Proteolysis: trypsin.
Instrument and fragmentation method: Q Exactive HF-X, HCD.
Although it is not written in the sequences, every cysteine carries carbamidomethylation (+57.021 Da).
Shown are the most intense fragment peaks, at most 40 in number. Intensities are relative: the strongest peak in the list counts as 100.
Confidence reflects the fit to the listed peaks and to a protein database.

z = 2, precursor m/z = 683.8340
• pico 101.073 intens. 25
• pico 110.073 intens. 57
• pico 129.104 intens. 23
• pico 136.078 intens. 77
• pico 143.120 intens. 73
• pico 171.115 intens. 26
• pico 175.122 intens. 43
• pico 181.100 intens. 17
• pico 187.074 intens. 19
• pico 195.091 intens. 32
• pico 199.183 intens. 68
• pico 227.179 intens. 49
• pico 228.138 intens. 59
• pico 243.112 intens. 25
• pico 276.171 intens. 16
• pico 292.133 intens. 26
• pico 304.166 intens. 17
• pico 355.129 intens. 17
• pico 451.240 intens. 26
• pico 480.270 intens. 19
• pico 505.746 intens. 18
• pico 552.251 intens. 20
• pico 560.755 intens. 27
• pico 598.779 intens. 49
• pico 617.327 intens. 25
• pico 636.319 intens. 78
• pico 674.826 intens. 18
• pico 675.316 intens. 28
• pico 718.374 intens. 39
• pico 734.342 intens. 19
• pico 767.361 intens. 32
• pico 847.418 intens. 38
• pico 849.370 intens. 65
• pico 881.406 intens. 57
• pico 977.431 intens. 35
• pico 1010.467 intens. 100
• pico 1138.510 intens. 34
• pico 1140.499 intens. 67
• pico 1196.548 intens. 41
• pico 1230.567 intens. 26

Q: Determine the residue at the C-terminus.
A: Residue: arginine (R).

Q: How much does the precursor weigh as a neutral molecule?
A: It comes to 1365.653 Da, via (m/z − 1.00728) × 2.

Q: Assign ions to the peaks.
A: 110.07 imm H, 136.08 imm Y, 143.12 a2, 171.12 b2, 175.12 y1, 187.07 internal GE, 228.14 b3, 505.75 y8 2+, 598.78 y10 2+, 617.33 y5, 674.83 prec-H2O 2+, 675.32 prec-NH3 2+, 718.37 y6, 847.42 y7, 1196.55 y10

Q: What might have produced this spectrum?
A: GIGEYETHTGFR
Posterior probability: 0.99

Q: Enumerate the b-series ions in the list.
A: b2 and b3.

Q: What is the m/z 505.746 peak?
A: The peak at m/z 505.746 belongs to y8 2+, i.e. the last 8 residues (YETHTGFR), charge 2+.